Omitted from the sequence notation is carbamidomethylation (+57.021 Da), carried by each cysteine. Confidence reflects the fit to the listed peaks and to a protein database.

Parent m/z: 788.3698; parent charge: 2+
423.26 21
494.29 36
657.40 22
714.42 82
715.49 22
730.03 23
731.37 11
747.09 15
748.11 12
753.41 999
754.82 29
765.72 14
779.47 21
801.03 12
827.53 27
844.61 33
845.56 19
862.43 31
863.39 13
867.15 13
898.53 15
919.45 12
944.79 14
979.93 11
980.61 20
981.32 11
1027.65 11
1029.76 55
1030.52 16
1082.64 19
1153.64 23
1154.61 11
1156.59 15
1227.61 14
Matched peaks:
m/z 423.26: y_3
m/z 494.29: y_4
m/z 657.40: y_5
m/z 714.42: y_6
m/z 827.53: y_7
m/z 862.43: b_8
m/z 919.45: b_9
m/z 1153.64: b_11
m/z 779.47: precursor-H2O++
m/z 715.49: y_6 iso1
m/z 863.39: b_8 iso1
m/z 1154.61: b_11 iso1
Rank 1: SNFAEEALGYAFEK
Confidence in the match: high, 99%
Chemical formula: C72H102N16O24
Precursor mass error: -0.2 ppm
Bonds covered: 5 of 13
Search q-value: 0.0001

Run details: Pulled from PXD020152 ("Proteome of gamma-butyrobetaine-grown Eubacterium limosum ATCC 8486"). The sample comes from Eubacterium limosum. Conditions of this sample: strain: ATCC 8486; genome: CP019962.1; material: cells; treatment: gamma-butyrobetaine as growth substrate; dose: 50 mM; medium: defined anaerobic low salt medium. The proteins had been digested by trypsin. Spectra were acquired on Orbitrap Fusion. MS2 resolution: low (0.5 m/z tolerance).